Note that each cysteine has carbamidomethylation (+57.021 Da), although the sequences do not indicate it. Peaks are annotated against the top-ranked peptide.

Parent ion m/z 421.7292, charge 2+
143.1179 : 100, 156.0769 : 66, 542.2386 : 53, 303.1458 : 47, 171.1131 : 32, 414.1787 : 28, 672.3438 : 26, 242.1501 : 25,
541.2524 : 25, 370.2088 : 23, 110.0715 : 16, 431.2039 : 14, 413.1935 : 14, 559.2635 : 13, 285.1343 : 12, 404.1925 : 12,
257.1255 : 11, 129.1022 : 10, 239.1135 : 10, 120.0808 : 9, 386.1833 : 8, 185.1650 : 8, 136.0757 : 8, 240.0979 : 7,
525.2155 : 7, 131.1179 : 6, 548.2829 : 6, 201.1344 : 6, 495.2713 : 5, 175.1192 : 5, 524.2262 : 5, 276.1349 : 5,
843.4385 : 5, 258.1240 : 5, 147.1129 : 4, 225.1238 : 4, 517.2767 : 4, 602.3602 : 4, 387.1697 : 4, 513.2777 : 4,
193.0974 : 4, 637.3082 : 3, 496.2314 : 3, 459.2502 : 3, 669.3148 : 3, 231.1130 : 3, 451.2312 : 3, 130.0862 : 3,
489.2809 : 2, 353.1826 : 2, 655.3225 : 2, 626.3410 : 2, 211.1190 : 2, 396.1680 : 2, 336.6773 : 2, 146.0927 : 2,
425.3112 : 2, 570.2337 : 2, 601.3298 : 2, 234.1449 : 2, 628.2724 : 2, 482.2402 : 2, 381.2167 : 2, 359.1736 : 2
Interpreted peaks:
156.0769 y1
303.1458 y2
431.2039 y3
559.2635 y4
672.3438 y5
336.6773 y5 2+
171.1131 b2
285.1343 y2-H2O
413.1935 y3-H2O
414.1787 y3-NH3
541.2524 y4-H2O
542.2386 y4-NH3
655.3225 y5-NH3
143.1179 a2
242.1501 int(IQ)
257.1255 int(QQ)
276.1349 int(QF)
370.2088 int(IQQ)
404.1925 int(QQF)
517.2767 int(IQQF)
110.0715 immonium H
120.0808 immonium F
Interpretation: AVIQQFH
Probability: 99%
Modified residues: none
Precursor error: -0.9 ppm
Explained intensity: 76%
Cleavages seen: 5 of 6
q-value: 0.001
From protein: DJ-1/PfpI domain-containing protein (g.25156, A0A1B6FG62)
Position in protein: 44-50
Neutral mass: 841.444 Da
Termini: one end was not made by the enzyme

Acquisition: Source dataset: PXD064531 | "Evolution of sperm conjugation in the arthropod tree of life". Sample details: organism: Cuerna striata; material: spermatostyles (pooled from several males); extract: SDS-PAGE gel slice, in-gel tryptic digest; fraction: gel slice 3. The digest was prepared with trypsin. Note that the instrument was Orbitrap Fusion Lumos.